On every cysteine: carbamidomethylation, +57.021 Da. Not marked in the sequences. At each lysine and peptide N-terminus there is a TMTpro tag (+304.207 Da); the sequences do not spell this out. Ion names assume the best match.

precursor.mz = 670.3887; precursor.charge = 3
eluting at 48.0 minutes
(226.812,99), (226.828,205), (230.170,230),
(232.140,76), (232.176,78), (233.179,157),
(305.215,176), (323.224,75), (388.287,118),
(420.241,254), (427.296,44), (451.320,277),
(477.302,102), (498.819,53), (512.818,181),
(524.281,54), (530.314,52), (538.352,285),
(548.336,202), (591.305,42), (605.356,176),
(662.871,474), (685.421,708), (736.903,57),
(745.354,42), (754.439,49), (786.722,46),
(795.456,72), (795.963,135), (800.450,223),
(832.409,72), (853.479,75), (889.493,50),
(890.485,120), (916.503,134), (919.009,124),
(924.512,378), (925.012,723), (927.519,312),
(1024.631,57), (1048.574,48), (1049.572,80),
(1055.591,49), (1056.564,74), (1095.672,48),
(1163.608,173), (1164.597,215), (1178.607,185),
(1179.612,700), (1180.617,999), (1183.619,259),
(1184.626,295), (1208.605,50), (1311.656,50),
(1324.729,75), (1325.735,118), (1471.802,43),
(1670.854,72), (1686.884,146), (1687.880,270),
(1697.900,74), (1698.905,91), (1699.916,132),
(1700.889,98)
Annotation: 685.421 = y3; 662.871 = b7++; 538.352 = y2; 451.320 = y1; 420.241 = b1; 800.450 = y4; 548.336 = b5++; 512.818 = b4++; 305.215 = whole tag; 605.356 = b6++; 795.963 = y9++ M+1; 1325.735 = b7 M+1; 477.302 = b3++; 1324.729 = b7; 1056.564 = y7; 795.456 = y9++; 1024.631 = b4; 1095.672 = b5; 1471.802 = b8
Top hit: DKTAANN[Deamidated]FSK (prob. 99%)
Mods: deamidation on N7 | Chemical formula: C70[13C]21H148N16[15N]6O27 | Precursor error: +1.6 ppm | Intensity explained: 33% | Backbone bonds with an ion: 8 of 9 | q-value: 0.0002

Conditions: Digestion protease: trypsin. Acquisition instrument: Orbitrap Fusion Lumos.